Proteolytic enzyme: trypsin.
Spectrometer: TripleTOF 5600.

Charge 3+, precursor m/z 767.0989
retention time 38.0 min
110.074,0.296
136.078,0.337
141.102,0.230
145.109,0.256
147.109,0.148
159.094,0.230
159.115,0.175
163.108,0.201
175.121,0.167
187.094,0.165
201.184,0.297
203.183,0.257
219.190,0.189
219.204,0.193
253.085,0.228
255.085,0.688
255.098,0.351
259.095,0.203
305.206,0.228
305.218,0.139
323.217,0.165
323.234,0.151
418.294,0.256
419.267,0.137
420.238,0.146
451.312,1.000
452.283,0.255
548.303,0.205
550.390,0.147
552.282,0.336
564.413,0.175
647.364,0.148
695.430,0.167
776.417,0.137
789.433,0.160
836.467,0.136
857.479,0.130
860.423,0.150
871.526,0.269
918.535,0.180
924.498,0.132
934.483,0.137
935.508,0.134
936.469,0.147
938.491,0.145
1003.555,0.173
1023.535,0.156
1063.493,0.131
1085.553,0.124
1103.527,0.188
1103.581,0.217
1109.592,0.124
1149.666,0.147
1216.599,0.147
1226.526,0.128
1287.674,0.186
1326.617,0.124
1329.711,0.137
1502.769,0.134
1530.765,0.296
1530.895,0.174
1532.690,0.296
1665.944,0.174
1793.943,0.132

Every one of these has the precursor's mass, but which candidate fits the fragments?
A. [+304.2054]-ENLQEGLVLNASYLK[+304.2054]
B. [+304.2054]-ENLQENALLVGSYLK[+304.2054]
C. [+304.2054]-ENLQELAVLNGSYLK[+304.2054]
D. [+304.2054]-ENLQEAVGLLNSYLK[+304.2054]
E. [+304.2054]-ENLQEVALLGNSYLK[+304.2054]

[+304.2054]-ENLQENALLVGSYLK[+304.2054], option B. Series b and y, matched ions: 4 for A, 7 for B, 5 for C, 4 for D and 4 for E.

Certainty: firm, 99%
Assignments:
y1	451.312
Y immonium	136.078
y5	871.526
b7	1103.581
b2	548.303
y2	564.413
b4	789.433
b9	1329.711
b7-18	1085.553